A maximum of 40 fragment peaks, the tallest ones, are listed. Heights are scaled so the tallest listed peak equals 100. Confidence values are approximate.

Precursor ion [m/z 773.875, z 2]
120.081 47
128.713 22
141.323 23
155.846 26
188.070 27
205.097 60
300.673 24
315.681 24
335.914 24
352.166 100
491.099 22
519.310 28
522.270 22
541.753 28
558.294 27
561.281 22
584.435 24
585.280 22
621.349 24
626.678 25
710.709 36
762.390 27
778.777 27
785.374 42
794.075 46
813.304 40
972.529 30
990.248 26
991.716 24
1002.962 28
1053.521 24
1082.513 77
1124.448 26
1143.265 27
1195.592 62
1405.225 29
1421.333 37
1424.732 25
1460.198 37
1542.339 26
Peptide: AEGSTEPLPEALFW (0.90)
Mods: none
Molecular formula: C72H103N15O23
Explained intensity: 36%
Protein match: Citrate synthase, mitochondrial (CIT1, P00890)
Peptide ends: one end was not made by the enzyme
Annotated peaks: 120.081 (immonium F), 205.097 (y1), 352.166 (y2), 558.294 (int(PEALF)), 762.390 (y6), 785.374 (b8), 972.529 (y8), 1082.513 (b11), 1195.592 (b12)

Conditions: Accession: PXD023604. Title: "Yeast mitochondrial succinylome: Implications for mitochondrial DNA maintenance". The sample originates from Saccharomyces cerevisiae. Sample conditions: material: mitochondria (mitoplasts); genotype: wild type; extract: anti-succinyllysine enrichment. Digestion of the proteins employed trypsin. Peptides were fragmented with HCD and the spectra were recorded on LTQ Orbitrap Elite.